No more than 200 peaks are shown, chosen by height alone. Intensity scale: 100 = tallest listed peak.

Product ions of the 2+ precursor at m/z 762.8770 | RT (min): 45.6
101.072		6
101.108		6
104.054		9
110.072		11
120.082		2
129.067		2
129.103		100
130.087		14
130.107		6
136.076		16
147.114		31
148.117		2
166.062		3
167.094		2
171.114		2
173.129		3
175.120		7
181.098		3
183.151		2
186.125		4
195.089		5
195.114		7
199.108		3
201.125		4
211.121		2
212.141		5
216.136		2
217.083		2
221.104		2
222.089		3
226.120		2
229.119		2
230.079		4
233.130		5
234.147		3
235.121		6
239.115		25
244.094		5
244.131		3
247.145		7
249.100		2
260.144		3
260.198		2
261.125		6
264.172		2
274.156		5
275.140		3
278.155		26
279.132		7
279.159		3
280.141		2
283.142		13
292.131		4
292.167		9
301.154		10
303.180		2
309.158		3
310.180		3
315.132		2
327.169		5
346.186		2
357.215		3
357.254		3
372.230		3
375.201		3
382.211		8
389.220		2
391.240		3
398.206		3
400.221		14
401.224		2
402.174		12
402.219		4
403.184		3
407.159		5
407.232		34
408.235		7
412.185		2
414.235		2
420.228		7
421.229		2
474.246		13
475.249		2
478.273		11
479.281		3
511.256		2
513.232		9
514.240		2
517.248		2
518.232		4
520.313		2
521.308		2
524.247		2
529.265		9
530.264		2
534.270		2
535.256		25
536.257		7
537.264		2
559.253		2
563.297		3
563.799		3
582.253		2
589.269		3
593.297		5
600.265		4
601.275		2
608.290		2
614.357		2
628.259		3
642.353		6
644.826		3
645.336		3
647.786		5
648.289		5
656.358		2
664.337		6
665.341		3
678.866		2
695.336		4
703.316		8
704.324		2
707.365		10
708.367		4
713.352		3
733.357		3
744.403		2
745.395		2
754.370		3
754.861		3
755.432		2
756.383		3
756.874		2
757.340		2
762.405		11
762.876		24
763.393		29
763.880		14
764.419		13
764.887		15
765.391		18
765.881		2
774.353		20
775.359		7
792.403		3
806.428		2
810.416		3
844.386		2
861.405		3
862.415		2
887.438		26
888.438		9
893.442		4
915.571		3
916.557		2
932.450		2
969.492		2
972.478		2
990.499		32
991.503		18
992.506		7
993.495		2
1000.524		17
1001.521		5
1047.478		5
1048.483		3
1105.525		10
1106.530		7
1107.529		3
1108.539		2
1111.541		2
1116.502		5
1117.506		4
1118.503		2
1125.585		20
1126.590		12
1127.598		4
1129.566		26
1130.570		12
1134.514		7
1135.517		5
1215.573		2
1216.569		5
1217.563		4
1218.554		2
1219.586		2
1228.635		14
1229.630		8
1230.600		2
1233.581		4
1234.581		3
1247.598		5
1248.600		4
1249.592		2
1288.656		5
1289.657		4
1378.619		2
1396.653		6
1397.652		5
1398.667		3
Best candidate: KYQDPTQADSIMK (0.99)
Mods: none
Monoisotopic mass: 1523.7290 Da
Matched intensity: 45%
Backbone bonds with an ion: 12 of 12
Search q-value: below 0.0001
Protein: Synaptobrevin homolog YKT6 (YKT6, Q5AI79)
Position in protein: 131-143
Species: Candida albicans
Precursor neutral mass: 1523.739 Da
Order not shown by the fragments: none
What each peak is: 147.114 y1+, 278.155 y2+, 391.240 y3+, 478.273 y4+, 593.297 y5+, 664.337 y6+, 792.403 y7+, 893.442 y8+, 990.499 y9+, 1105.525 y10+, 1233.581 y11+, 1396.653 y12+, 292.167 b2+, 420.228 b3+, 535.256 b4+, 733.357 b6+, 932.450 b8+, 1047.478 b9+, 524.247 b9++, 1134.514 b10+, 1247.598 b11+, 129.103 y1-H2O+, 130.087 y1-NH3+, 260.144 y2-H2O+, 261.125 y2-NH3+, 1215.573 y11-H2O+, 1216.569 y11-NH3+, 608.290 y11-H2O++, 274.156 b2-H2O+, 275.140 b2-NH3+, 402.219 b3-H2O+, 517.248 b4-H2O+, 518.232 b4-NH3+, 844.386 b7-NH3+, 1116.502 b10-H2O+, 559.253 b10-NH3++, 101.108 a1+, 264.172 a2+, 754.370 parent-NH3++, 762.876 parent++, 283.142 int(TQA-H2O), 301.154 int(TQA), 309.158 int(PTQ-H2O), 315.132 int(QAD), 327.169 int(PTQ), 398.206 int(PTQA), 407.159 int(YQD), 513.232 int(PTQAD), 600.265 int(PTQADS), 101.072 imm. Q, 104.054 imm. M, 136.076 imm. Y, 130.107 y1-H2O+ isotope, 148.117 y1+ isotope, 279.159 y2+ isotope, 421.229 b3+ isotope, 514.240 int(PTQAD) isotope, 536.257 b4+ isotope, 537.264 b4+ 2nd isotope, 665.341 y6+ isotope, 991.503 y9+ isotope, 992.506 y9+ 2nd isotope, 1048.483 b9+ isotope, 1106.530 y10+ isotope, 1107.529 y10+ 2nd isotope, 1108.539 y10+ 3rd isotope, 1117.506 b10-H2O+ isotope, 1118.503 b10-H2O+ 2nd isotope, 1135.517 b10+ isotope, 1217.563 y11-NH3+ isotope, 1234.581 y11+ isotope, 1248.600 b11+ isotope, 1397.652 y12+ isotope, 1398.667 y12+ 2nd isotope

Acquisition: The sample was taken from Candida albicans. The sample: material: isolated mitochondria; extract: FASP trypsin digest. Digestion of the proteins employed trypsin. These are HCD spectra acquired on LTQ Orbitrap Elite.